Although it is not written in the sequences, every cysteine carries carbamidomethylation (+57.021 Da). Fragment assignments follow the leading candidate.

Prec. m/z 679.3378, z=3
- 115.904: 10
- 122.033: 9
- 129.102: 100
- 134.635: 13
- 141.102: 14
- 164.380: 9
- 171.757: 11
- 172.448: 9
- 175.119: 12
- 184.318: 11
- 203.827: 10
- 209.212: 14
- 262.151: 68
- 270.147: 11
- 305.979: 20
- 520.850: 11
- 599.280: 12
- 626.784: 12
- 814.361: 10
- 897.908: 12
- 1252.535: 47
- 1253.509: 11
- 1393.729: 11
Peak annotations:
- y1, 175.119
- y2, 262.151
- internal-PAT, 270.147
- y11(2+), 626.784
- y17(2+), 897.908
- y11, 1252.535
Suggested sequence: KLPATTATPDSSKTEMDSR
Match probability: 60%

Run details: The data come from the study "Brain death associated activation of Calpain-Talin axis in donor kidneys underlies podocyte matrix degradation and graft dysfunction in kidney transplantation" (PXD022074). Sample species: Homo sapiens. Protease: trypsin. Data acquired on Q Exactive HF.